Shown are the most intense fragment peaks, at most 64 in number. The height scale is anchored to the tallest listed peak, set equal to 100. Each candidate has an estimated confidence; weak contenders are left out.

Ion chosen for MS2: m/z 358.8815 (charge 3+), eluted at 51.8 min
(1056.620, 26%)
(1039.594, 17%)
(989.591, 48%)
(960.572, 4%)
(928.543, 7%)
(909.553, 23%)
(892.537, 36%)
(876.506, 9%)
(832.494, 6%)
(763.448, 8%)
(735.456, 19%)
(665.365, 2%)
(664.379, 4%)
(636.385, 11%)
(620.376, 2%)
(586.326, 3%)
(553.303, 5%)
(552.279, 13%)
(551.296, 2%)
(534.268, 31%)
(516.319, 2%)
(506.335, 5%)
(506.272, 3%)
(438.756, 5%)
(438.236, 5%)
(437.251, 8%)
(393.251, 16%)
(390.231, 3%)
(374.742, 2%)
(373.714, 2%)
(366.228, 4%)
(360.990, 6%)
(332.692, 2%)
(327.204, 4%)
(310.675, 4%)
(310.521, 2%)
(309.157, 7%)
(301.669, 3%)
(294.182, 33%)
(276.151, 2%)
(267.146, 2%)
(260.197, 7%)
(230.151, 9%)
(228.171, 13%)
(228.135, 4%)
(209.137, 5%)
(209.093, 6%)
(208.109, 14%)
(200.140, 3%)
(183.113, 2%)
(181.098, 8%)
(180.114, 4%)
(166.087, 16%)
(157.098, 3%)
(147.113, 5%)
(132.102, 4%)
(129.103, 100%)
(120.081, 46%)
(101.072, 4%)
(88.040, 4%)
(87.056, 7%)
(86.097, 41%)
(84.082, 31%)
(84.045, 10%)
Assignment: QPTKNLVKF
Reliability: 99%
Modifications: none
Mass error: -0.6 ppm
Matched intensity: 47%
Bonds covered: 6 of 8
Protein match: Collagen alpha-3(VI) chain (COL6A3, P12111)
Protein's organism: Homo sapiens
Observed mass: 1073.623 Da
Residues the ladder does not order: Q1-T3
Peak labels: y1 at 166.087; y2 at 294.182; y3 at 393.251; y4 at 506.335; y5 at 620.376; y6++ at 374.742; b4++ at 228.135; b8 at 909.553; y6-NH3++ at 366.228; y7-NH3 at 832.494; b2-H2O at 208.109; b2-NH3 at 209.093; b3-H2O at 309.157; b4-H2O at 437.251; b4-NH3 at 438.236; b5-H2O at 551.296; b5-NH3 at 552.279; b5-H2O++ at 276.151; b6-H2O at 664.379; b6-NH3 at 665.365; b6-H2O++ at 332.692; b7-H2O at 763.448; a1 at 101.072; internal-VK at 228.171; internal-TK at 230.151; internal-PTK at 327.204; immonium Q-NH3 at 84.045; immonium K-NH3 at 84.082; immonium L/I at 86.097; immonium N at 87.056; immonium F at 120.081

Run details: Sample species: Homo sapiens. Conditions of this sample: material: lung tumor tissue; clinical group: non-small cell lung carcinoma; extract: MHC class I immunoprecipitation (W6/32), eluted peptides. Keep in mind that nobody digested this sample with a protease before measuring it. Spectrometer: orbitrap.